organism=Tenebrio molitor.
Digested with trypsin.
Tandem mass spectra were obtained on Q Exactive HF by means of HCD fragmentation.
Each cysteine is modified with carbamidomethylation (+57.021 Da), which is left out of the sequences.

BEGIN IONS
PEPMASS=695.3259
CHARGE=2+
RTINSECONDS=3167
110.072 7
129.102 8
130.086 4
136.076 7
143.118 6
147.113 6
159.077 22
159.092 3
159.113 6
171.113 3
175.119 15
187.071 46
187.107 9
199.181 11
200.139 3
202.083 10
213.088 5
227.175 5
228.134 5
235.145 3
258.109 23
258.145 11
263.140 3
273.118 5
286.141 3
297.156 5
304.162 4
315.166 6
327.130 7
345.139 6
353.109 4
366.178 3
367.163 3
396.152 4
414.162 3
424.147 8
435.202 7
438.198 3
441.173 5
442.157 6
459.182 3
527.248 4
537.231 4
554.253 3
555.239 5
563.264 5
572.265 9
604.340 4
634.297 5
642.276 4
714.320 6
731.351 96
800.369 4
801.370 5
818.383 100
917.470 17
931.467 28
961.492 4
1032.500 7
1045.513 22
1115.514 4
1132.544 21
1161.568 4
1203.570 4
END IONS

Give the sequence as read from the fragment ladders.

Precursor: m/z 695.3259; charge: 2+; neutral mass: 1388.637 Da.

The y ladder begins at 19.018 (water plus a proton) and is read from the C-terminus:
y1 175.119: +156.101 = R
y2 304.162: +129.043 = E
y3 435.202: +131.040 = M
y4 563.264: +128.062 = Q
y5 634.297: +71.033 = A
y6 731.351: +97.054 = P
y7 818.383: +87.032 = S
y8 931.467: +113.084 = L/I
y9 1045.513: +114.046 = N
y10 1132.544: +87.031 = S
y11 1203.570: +71.026 = A
Delta mass, final y ion to intact peptide (MH+): 186.07 = a mass that would fit W, or A + D, or E + G

The b ions, taken from the N-terminus, build up from a proton (1.007):
b? 187.071: +186.064 = a mass that would fit W, or A + D, or E + G
b? 258.109: +71.038 = A
b? 345.139: +87.030 = S
b? 459.182: +114.043 = N
b? 572.265: +113.083 = L/I

Result: (186.064 Da)ASNLSPAQMER, incomplete where a mass is shown. Read L as L or I.

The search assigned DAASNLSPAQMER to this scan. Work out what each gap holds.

DA accounts for the 186.064 gap (calc. 186.064).
Its calculated mass is 1388.635 Da, and the precursor gives 1388.637.

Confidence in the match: 0.99
Peak identities: 159.08 a2, 175.12 y1, 187.07 b2, 200.14 internal-NL-CO, 202.08 internal-SN, 228.13 internal-NL, 258.11 b3, 273.12 internal-ASN, 297.16 internal-PAQ, 304.16 y2, 315.17 internal-SNL, 327.13 b4-H2O, 345.14 b4, 366.18 y6 2+, 435.20 y3, 441.17 b5-H2O, 442.16 b5-NH3, 459.18 b5, 554.25 b6-H2O, 555.24 b6-NH3, 563.26 y4, 572.27 b6, 634.30 y5, 642.28 b7-NH3, 714.32 y6-NH3, 731.35 y6, 800.37 y7-H2O, 818.38 y7, 931.47 y8, 1045.51 y9, 1115.51 y10-NH3, 1132.54 y10, 1203.57 y11
Likely also present: SVAVDPTDATAVSR (2+, m/z 694.85): 187.11 b2, 258.15 b3, 604.34 y6, 917.47 y9, 1032.50 y10